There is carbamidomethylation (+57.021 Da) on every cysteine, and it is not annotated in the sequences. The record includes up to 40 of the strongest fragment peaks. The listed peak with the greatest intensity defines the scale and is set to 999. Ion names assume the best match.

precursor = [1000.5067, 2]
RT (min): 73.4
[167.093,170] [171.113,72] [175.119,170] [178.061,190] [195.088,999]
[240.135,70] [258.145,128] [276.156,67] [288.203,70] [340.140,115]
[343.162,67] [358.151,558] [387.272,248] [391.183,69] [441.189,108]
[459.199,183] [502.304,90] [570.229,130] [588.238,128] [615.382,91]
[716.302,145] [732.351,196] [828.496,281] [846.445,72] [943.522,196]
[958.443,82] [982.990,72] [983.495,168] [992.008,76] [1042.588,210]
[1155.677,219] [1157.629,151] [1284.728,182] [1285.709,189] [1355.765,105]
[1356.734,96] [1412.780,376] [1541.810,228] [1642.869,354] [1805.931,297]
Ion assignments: {"175.119": "y1", "288.203": "y2", "387.272": "y3", "502.304": "y4", "615.382": "y5", "828.496": "y7", "943.522": "y8", "1042.588": "y9", "1155.677": "y10", "1284.728": "y11", "1355.765": "y12", "1412.780": "y13", "1541.810": "y14", "1642.869": "y15", "1805.931": "y16", "195.088": "b2", "358.151": "b3", "459.199": "b4", "588.238": "b5", "716.302": "b7", "340.140": "b3-H2O", "441.189": "b4-H2O", "570.229": "b5-H2O", "167.093": "a2"}
Rank 1: GHYTEGAELVDNVLDVIR
Confidence in the match: high
Not ruled out: none in contention
Modified residues: none
Elemental formula: C87H138N24O30
Calculated monoisotopic mass: 1999.0011 Da
Precursor error: -1.1 ppm
Neutral mass: 1998.999 Da
Order not fixed by the main ion series: G1-H2, N12-V13

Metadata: The proteins were cleaved with trypsin. The peptide ions were fragmented by HCD.